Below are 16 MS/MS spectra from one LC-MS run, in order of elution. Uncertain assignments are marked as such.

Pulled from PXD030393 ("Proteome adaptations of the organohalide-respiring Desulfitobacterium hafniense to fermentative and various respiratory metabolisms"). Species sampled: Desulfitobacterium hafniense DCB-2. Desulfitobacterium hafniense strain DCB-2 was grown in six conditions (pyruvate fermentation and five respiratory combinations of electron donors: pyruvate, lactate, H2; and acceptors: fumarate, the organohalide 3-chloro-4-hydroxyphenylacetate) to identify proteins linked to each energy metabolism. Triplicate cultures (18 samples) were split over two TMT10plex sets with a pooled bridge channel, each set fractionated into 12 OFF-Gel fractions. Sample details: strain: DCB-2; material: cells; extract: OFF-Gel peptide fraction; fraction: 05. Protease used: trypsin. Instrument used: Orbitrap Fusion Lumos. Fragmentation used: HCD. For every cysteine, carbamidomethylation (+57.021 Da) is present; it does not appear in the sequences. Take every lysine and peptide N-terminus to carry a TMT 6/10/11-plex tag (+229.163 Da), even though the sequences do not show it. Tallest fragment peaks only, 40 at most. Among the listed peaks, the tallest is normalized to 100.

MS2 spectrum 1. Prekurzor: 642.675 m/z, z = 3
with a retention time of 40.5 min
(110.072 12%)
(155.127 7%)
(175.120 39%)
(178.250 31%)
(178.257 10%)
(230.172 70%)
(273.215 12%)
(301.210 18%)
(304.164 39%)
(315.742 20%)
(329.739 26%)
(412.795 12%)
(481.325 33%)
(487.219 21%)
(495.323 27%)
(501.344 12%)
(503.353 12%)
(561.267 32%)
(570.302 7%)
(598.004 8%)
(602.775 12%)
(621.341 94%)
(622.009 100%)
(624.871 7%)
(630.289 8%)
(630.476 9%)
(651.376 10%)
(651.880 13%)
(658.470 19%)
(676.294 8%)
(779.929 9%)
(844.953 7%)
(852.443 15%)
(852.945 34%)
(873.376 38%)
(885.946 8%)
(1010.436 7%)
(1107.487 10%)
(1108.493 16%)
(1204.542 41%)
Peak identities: y1 at 175.120, y2 at 304.164, y4 at 561.267, y5 at 676.294, b1 at 301.210, b2 at 658.470, b2^2 at 329.739, b5^2 at 495.323, y8-64 at 873.376, y9-64 at 1010.436, y10-64 at 1107.487, y11-64 at 1204.542, a1 at 273.215, a2 at 630.476, precursor-64^3 at 621.341, Imm-H at 110.072, whole tag at 230.172
Candidate peptides:
#1 AKPPHGGM(+15.99)DQEER - 98%

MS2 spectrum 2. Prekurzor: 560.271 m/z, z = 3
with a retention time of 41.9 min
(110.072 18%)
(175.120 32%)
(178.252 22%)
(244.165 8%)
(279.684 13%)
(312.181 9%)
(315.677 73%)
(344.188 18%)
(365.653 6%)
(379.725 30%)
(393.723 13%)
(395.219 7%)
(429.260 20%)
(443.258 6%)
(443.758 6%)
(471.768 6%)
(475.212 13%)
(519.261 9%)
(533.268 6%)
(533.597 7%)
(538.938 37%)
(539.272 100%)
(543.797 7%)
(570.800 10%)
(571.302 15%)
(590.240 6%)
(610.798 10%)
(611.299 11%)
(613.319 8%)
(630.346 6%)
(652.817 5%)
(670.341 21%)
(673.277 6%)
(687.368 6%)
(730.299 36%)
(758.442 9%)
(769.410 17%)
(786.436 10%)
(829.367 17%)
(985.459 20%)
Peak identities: y1 at 175.120, y2 at 312.181, y3 at 475.212, y4 at 590.240, b3 at 630.346, b3^2 at 315.677, b4 at 687.368, b4^2 at 344.188, b5 at 786.436, b5^2 at 393.723, b6^2 at 443.258, b7^2 at 471.768, y5-64 at 673.277, y6-64 at 730.299, y7-64 at 829.367, y9-64 at 985.459, b3-17 at 613.319, b4-17 at 670.341, b5-17 at 769.410, a5 at 758.442, precursor-64^3 at 538.938, Imm-H at 110.072, b6^2 isotope at 443.758
Candidate peptides:
#1 REDGVVGM(+15.99)DM(+31.99)HR - 90%

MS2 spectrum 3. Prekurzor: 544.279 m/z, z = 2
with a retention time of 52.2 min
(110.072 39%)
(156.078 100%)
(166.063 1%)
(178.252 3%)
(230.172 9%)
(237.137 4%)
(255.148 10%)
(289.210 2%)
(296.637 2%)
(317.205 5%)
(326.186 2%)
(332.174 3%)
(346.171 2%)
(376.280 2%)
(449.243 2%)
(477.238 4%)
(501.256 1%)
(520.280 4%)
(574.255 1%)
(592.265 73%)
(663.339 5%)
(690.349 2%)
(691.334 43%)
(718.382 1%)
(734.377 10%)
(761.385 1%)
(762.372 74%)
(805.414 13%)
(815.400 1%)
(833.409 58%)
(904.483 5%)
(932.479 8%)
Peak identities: y1 at 156.078, y2 at 255.148, y3 at 326.186, b1 at 317.205, b2 at 477.238, b3 at 592.265, b4 at 691.334, b5 at 762.372, b6 at 833.409, b7 at 932.479, y2-18 at 237.137, b3-18 at 574.255, b6-18 at 815.400, a1 at 289.210, a2 at 449.243, a4 at 663.339, a5 at 734.377, a6 at 805.414, a7 at 904.483, Imm-H at 110.072, whole tag at 230.172
Candidate peptides:
#1 SCDVAAVH - 99%

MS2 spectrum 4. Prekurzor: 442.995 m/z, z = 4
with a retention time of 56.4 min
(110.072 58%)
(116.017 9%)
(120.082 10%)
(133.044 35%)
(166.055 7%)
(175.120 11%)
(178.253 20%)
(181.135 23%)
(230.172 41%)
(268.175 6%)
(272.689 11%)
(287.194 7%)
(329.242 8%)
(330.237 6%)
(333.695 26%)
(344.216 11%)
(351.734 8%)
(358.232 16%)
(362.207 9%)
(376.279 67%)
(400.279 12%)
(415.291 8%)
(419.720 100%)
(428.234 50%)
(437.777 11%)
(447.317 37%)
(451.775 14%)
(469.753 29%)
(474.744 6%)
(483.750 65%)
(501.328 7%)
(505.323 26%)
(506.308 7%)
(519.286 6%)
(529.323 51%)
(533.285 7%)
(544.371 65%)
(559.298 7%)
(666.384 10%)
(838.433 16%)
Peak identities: y1 at 376.279, y2 at 447.317, y3 at 544.371, y3^2 at 272.689, b1 at 329.242, b2 at 400.279, b3 at 529.323, b4 at 666.384, b4^2 at 333.695, b5^2 at 362.207, b6 at 838.433, b6^2 at 419.720, b7^2 at 483.750, b8^2 at 533.285, b7-18^2 at 474.744, a3 at 501.328, Imm-H at 110.072, Imm-C(cam) at 133.044, whole tag at 230.172
Candidate peptides:
#1 VAEHGDQVCPAK - 99%

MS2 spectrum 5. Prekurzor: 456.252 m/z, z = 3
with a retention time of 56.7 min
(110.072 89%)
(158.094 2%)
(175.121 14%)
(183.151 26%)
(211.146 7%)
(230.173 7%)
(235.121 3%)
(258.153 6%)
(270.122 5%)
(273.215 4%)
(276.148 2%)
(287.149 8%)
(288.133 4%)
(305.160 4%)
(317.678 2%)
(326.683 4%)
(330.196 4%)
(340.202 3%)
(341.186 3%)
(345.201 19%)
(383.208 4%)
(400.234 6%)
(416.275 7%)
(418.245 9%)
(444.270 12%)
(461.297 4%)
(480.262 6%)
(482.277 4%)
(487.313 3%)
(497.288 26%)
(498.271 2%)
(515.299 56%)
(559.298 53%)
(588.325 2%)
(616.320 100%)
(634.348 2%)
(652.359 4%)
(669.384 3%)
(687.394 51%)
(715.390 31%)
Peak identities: no ion series assigned
Candidate peptides: unassigned

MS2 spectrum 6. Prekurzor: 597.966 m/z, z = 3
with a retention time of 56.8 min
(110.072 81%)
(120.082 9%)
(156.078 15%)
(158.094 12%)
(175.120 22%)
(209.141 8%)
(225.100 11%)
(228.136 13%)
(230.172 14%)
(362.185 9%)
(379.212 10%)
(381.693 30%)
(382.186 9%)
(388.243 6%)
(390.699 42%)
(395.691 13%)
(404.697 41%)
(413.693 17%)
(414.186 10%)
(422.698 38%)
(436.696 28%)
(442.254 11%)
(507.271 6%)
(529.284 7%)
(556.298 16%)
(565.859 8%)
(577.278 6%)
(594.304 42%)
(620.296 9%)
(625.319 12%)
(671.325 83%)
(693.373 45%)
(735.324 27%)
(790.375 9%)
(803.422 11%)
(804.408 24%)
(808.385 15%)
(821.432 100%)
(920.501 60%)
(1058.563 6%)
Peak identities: y1 at 175.120, y3 at 379.212, y4 at 507.271, y5 at 594.304, y6 at 693.373, y7 at 821.432, y8 at 920.501, y9^2 at 529.284, b3 at 620.296, b4 at 735.324, b5^2 at 436.696, y1-17 at 158.094, y3-17 at 362.185, y5-17 at 577.278, y7-18 at 803.422, y7-17 at 804.408, b2-64 at 442.254, b3-64 at 556.298, b4-64 at 671.325, b5-64 at 808.385, int VQ at 228.136, Imm-H at 110.072, Imm-F at 120.082, whole tag at 230.172
Candidate peptides:
#1 M(+15.99)ENN(+0.98)HVQVSQGFR - 95%

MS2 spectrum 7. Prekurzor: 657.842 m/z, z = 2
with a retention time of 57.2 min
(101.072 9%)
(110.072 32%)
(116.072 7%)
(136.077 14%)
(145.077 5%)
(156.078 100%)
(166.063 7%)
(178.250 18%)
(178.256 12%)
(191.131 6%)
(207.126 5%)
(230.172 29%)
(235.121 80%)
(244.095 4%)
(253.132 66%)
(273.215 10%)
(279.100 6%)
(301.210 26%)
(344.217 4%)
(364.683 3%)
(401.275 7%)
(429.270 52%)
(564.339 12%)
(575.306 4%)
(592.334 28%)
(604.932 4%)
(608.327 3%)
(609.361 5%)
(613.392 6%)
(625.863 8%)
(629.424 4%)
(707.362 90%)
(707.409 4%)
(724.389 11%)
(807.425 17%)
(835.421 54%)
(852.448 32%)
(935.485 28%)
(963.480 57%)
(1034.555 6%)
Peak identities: y1 at 156.078, y2 at 253.132, b1 at 301.210, b2 at 429.270, b3 at 592.334, b4 at 707.362, b5 at 835.421, b6 at 963.480, y2-18 at 235.121, b3-17 at 575.306, a1 at 273.215, a2 at 401.275, a3 at 564.339, a5 at 807.425, a6 at 935.485, int DQ at 244.095, int YD at 279.100, Imm-Q at 101.072, Imm-H at 110.072, Imm-Y at 136.077, whole tag at 230.172
Candidate peptides:
#1 AQYDQQVPH - 99%

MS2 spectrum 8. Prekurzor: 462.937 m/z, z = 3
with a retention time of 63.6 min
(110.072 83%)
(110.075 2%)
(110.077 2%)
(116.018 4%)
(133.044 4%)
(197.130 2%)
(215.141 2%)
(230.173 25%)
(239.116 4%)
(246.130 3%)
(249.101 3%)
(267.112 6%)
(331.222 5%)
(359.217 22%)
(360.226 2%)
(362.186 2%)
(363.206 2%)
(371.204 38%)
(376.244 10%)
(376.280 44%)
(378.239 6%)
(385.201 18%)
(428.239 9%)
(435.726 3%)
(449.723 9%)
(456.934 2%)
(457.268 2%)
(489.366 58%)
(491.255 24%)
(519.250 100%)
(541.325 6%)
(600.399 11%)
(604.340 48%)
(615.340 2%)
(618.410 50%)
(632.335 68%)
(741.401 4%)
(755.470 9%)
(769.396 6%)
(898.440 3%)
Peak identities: y1 at 376.280, y2 at 489.366, y3 at 618.410, y4 at 755.470, y4^2 at 378.239, b1 at 359.217, b2 at 519.250, b3 at 632.335, b4 at 769.396, b4^2 at 385.201, b5 at 898.440, b5^2 at 449.723, y3-18 at 600.399, a1 at 331.222, a2 at 491.255, a3 at 604.340, a4 at 741.401, precursor-18^3 at 456.934, int HE-28 at 239.116, int HE-18 at 249.101, int HE at 267.112, Imm-H at 110.072, Imm-C(cam) at 133.044, whole tag at 230.173, precursor-18^3 isotope at 457.268
Candidate peptides:
#1 ECLHELK - 99%

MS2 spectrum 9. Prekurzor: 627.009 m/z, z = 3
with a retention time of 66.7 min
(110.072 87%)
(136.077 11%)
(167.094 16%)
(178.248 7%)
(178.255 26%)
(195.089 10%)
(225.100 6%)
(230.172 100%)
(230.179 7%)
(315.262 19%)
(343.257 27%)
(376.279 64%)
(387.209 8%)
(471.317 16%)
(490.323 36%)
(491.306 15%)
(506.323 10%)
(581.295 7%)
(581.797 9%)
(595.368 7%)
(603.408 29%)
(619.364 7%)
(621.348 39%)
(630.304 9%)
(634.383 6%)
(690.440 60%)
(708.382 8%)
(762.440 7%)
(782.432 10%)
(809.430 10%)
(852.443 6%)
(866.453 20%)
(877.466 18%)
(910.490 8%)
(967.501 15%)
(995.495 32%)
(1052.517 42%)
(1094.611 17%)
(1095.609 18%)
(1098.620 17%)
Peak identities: y1 at 376.279, y2 at 490.323, y3 at 603.408, y4 at 690.440, b1 at 343.257, b2 at 506.323, b3 at 621.348, b4 at 708.382, b5 at 809.430, b6 at 866.453, b7 at 995.495, b8 at 1052.517, a1 at 315.262, a7 at 967.501, int GH-28 at 167.094, int GH at 195.089, int HS at 225.100, Imm-H at 110.072, Imm-Y at 136.077, whole tag at 230.172
Candidate peptides:
#1 IYDSTGEGHSLNK - 99%

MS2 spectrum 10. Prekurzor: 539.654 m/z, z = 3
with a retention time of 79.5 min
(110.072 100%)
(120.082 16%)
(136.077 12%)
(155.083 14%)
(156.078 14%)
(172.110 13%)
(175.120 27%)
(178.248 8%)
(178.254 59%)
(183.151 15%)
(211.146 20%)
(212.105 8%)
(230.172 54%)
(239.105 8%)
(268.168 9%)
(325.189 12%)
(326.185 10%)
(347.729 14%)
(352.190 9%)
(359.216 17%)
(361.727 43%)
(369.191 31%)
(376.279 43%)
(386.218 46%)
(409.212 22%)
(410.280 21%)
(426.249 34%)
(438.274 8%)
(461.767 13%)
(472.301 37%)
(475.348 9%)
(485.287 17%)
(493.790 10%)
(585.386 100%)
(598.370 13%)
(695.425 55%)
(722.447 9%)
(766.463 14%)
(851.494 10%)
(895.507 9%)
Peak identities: y1 at 175.120, y4 at 386.218, y5 at 485.287, y6 at 598.370, y7 at 695.425, y8 at 766.463, y9 at 895.507, b1 at 359.216, b2 at 472.301, b3 at 585.386, b4 at 722.447, b4^2 at 361.727, b5 at 851.494, b5^2 at 426.249, b6^2 at 461.767, y4-17 at 369.191, int PG at 155.083, int PL-28 at 183.151, int PL at 211.146, int PGG at 212.105, Imm-H at 110.072, whole tag at 230.172
Candidate peptides:
#1 EILHQ(+0.98)APLVPGGR - 99%

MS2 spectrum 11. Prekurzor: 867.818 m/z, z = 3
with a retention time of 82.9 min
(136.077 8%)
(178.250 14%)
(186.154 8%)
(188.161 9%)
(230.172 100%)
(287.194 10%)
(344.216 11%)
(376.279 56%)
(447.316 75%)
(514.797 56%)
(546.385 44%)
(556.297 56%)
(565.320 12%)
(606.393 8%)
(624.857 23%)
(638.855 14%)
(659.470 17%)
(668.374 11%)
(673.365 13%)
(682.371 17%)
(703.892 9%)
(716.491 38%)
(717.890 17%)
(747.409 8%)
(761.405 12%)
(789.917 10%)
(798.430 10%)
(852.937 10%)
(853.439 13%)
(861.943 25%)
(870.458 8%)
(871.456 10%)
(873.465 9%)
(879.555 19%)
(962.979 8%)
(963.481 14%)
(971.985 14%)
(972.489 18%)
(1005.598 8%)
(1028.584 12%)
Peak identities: no ion series assigned
Candidate peptides: no confident match

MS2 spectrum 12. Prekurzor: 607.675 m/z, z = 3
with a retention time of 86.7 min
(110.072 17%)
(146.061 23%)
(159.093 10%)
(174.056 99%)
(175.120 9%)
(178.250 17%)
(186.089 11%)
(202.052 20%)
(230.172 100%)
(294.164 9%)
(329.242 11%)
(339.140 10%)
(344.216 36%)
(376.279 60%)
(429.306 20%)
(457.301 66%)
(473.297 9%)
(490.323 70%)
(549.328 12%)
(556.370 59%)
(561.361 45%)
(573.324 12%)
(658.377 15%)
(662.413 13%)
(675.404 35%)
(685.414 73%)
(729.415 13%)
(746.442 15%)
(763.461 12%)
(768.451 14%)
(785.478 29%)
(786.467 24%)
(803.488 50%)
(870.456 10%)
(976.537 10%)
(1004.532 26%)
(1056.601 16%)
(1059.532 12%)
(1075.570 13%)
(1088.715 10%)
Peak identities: y1 at 376.279, y2 at 490.323, y3 at 561.361, y4 at 675.404, y5 at 746.442, b1 at 344.216, b2 at 457.301, b3 at 556.370, b4 at 685.414, b5 at 786.467, b6 at 1004.532, b7 at 1075.570, y2-17 at 473.297, y4-17 at 658.377, y5-17 at 729.415, b5-18 at 768.451, a2 at 429.306, a6 at 976.537, int AN at 186.089, Imm-W at 159.093, whole tag at 230.172
Candidate peptides:
#1 NIVETW(+31.99)AANANK - 90%

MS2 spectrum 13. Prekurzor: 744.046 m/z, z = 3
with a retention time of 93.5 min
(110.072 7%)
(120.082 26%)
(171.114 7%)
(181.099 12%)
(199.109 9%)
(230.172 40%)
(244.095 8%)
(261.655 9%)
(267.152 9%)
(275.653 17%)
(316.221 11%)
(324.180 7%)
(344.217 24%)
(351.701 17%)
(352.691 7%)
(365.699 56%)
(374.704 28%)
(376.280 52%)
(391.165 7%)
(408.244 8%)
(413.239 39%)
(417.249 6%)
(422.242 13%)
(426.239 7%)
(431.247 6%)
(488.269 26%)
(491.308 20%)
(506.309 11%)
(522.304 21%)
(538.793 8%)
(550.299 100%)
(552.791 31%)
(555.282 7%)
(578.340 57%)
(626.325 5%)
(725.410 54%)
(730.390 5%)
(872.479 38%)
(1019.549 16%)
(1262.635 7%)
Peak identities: y1 at 376.280, y2 at 491.308, y3 at 578.340, y4 at 725.410, y5 at 872.479, y6 at 1019.549, y8 at 1262.635, b1 at 344.217, a1 at 316.221, int NEF at 391.165, int PTIN at 426.239, int PTINE at 555.282, Imm-H at 110.072, Imm-F at 120.082, whole tag at 230.172
Candidate peptides:
#1 NCH(+15.99)PTINEFFFSDK - 40%
#2 NCHP(+15.99)TINEFFFSDK - 35%
#3 something unlisted - 25%
These differ only in where the modification sits.

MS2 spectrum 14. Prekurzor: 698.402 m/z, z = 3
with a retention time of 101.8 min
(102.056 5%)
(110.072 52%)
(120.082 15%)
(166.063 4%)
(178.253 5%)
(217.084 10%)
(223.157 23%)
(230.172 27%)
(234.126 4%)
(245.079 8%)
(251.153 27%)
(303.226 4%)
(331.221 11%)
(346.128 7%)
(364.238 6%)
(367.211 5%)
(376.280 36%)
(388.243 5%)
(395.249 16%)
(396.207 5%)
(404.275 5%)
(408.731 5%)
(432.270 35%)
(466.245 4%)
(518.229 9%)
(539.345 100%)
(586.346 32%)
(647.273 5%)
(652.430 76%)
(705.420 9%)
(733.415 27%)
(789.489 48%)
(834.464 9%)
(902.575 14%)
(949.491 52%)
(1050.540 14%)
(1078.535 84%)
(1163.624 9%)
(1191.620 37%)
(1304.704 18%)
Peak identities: y1 at 376.280, y2 at 539.345, y3 at 652.430, y4 at 789.489, y4^2 at 395.249, y5 at 902.575, b1 at 331.221, b2 at 432.270, b4 at 586.346, b5 at 733.415, b6 at 834.464, b7 at 949.491, b8 at 1078.535, b9 at 1191.620, b10 at 1304.704, a1 at 303.226, a2 at 404.275, a5 at 705.420, a8 at 1050.540, a9 at 1163.624, int TD at 217.084, int IH-28 at 223.157, int DE at 245.079, int IH at 251.153, int TDE at 346.128, int IIH at 364.238, int PGFTD at 518.229, int PGFTDE at 647.273, Imm-E at 102.056, Imm-H at 110.072, Imm-F at 120.082, whole tag at 230.172
Candidate peptides:
#1 TTPGFTDEIIHLYK - 99%

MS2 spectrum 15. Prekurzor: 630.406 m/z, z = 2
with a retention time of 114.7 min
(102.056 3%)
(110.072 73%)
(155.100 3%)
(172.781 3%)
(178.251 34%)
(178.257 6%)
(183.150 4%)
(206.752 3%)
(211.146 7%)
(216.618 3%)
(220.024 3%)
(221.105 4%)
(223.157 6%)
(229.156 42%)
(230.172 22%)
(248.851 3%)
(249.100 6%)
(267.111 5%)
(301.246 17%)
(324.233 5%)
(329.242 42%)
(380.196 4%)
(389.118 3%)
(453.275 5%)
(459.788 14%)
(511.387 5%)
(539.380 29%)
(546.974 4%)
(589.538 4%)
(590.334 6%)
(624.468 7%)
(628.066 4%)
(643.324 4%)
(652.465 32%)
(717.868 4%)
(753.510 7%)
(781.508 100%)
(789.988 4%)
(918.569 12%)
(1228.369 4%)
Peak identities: y2 at 229.156, b1 at 329.242, b3 at 539.380, b4 at 652.465, b5 at 781.508, b6 at 918.569, b6^2 at 459.788, y2-18 at 211.146, y3-18 at 324.233, y5-18 at 590.334, a1 at 301.246, a3 at 511.387, a4 at 624.468, a5 at 753.510, int EH-18 at 249.100, int EH at 267.111, int IEH at 380.196, int PLIE at 453.275, Imm-E at 102.056, Imm-H at 110.072, whole tag at 230.172
Candidate peptides:
#1 VPLIEHLPL - 99%

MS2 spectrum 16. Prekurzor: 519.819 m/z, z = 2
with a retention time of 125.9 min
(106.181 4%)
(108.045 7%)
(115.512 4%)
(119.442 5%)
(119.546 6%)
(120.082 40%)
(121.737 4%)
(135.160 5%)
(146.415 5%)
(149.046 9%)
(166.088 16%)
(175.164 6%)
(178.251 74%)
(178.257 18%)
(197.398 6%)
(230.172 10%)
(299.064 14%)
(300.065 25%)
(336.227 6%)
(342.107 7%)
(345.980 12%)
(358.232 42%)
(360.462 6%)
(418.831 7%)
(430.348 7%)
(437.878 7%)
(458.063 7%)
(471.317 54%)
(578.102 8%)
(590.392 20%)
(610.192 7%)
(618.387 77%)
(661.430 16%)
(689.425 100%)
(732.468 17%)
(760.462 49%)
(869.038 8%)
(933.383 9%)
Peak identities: y1 at 166.088, b1 at 358.232, b2 at 471.317, b3 at 618.387, b4 at 689.425, b5 at 760.462, a3 at 590.392, a4 at 661.430, a5 at 732.468, Imm-F at 120.082, whole tag at 230.172
Candidate peptides:
#1 QLFAAIF - 99%